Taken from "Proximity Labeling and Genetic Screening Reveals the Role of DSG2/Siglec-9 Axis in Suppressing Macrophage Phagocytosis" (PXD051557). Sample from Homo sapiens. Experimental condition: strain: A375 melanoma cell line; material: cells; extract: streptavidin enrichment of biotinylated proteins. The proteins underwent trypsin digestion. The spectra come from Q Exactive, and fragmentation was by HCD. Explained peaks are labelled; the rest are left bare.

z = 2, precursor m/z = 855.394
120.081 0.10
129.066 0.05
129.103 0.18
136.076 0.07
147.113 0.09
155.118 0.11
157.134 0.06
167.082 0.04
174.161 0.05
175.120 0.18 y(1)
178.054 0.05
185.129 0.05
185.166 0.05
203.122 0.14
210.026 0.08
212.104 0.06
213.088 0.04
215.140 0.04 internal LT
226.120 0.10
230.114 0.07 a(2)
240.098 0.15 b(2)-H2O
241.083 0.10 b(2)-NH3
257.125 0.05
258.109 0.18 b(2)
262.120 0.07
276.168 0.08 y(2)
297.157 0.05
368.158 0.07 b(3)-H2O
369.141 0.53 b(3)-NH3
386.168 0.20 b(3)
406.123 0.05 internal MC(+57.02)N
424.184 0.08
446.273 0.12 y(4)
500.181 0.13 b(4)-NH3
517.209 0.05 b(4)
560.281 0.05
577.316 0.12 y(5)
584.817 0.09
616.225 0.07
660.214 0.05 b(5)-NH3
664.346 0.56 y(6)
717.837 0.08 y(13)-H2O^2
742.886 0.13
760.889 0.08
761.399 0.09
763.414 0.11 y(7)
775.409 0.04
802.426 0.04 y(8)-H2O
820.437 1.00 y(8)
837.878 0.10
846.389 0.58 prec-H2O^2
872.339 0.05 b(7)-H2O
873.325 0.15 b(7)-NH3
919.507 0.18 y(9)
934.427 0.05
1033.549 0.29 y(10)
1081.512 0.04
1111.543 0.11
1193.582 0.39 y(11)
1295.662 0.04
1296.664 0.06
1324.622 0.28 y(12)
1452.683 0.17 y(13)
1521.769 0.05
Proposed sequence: QEQMC(+57.02)NVGVSMGLTR
Confidence: 99%
Competing matches: none
PTMs: carbamidomethylation on C5
Matched intensity: 70%
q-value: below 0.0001
Protein: Guanine nucleotide-binding protein-like 3 (GNL3, Q9BVP2)
Residues: 276-290
Measured neutral mass: 1708.773 Da